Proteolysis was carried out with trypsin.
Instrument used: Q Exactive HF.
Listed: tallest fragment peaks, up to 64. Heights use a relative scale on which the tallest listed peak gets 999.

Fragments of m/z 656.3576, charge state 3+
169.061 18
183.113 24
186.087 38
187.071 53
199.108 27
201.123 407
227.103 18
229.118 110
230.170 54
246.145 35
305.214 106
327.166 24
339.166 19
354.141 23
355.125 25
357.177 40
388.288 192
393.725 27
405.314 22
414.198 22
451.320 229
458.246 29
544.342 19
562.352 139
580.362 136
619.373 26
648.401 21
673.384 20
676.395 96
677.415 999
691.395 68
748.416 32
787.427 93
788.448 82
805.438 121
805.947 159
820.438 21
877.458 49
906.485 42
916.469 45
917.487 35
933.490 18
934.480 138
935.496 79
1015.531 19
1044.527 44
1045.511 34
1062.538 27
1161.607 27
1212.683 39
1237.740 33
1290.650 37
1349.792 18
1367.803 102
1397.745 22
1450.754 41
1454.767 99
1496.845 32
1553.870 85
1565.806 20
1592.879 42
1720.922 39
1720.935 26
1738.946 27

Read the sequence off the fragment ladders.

The precursor at m/z 656.3576, charge 3+, has a neutral mass of 1966.051 Da.

y series, C-terminal residue first, counted from water plus a proton (19.018):
y1 451.320: +432.302 = K(+304.21)
y2 580.362: +129.042 = E
y3 677.415: +97.053 = P
y5 935.496: +258.081 = tentatively E + E
y6 1367.803: +432.307 = K(+304.21)
y7 1496.845: +129.042 = E
y8 1553.870: +57.025 = G
y10 1738.946: +185.076 = possibly A + N, or G + Q (order not shown)
The gap from the last y ion to the whole peptide (MH+) is 228.11, which corresponds to possibly D + L/I, or E + V, or M + P (order not shown)

b-ion series, N-terminus onward, starting at 1.007 (a proton):
b2 229.118: +228.111 = possibly D + L/I, or E + V, or M + P (order not shown)
b3 357.177: +128.059 = Q
b4 414.198: +57.021 = G
b? 1161.607: +747.409 = residues not identified by this step
b? 1290.650: +129.043 = E
Difference between MH+ less water and the last b ion: 658.40 = residues not identified by this step

b 1161.607 plus y 935.496 differs from the neutral mass plus two protons by 129.04 = E

What the steps support is <gap 228.111>QGGEK(+304.21)EEPEK(+304.21); they leave the rest open.

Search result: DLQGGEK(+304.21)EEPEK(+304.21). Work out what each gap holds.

228.111 Da is DL, whose residues add up to 228.111.
The whole peptide comes to 1966.050 Da, against 1966.051 measured.

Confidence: 0.99
Fragment annotation:
677.415	y3
201.123	a2
451.320	y1
805.947	y9++
562.352	y2-H2O
580.362	y2
229.118	b2
305.214	whole tag
1367.803	y6
676.395	GGEK(+304.21) internal
1553.870	y8
788.448	y4-H2O
935.496	y5
691.395	EK(+304.21)E internal
187.071	GE internal
1592.879	y9-H2O
357.177	b3
186.087	QG internal
1290.650	b9
917.487	y5-H2O
748.416	GEK(+304.21)E internal
1496.845	y7
1738.946	y10
1161.607	b8
199.108	EP-CO internal
619.373	GEK(+304.21) internal
1720.935	y10-H2O
414.198	b4
820.438	EK(+304.21)EE internal
673.384	EK(+304.21)E-H2O internal
339.166	b3-H2O
1015.531	b7-NH3
227.103	EP internal
1349.792	y6-H2O
169.061	GE-H2O internal